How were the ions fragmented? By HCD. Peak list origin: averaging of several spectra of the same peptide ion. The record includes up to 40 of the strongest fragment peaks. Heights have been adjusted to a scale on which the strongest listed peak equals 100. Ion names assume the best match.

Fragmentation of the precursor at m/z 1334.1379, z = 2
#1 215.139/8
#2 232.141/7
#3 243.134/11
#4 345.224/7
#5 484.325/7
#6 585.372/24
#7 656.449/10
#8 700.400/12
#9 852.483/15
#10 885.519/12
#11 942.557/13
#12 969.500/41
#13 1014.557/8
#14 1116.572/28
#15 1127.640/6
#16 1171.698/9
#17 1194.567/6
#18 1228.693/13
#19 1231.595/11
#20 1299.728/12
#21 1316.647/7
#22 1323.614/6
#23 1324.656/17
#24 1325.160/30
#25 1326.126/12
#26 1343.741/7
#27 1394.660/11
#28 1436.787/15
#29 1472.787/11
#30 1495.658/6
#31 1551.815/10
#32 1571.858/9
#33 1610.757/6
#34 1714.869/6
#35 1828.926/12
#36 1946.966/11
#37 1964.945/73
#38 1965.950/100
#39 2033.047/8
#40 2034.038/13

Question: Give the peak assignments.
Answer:
232.141	y2+
345.224	y3+
656.449	y6+
885.519	y9+
1014.557	y10+
1127.640	y11+
1228.693	y12+
1299.728	y13+
1436.787	y14+
1551.815	y15+
1714.869	y16+
1828.926	y17+

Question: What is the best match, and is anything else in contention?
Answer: YFGDENINYDHATLEGGDVLVIGR (99%)

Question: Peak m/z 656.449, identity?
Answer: The ion observed at m/z 656.449 is y6+. It represents the last 6 residues (VLVIGR), charge 1+.

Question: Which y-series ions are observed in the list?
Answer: y2, y3, y6, y9, y10, y11, y12, y13, y14, y15, y16 and y17.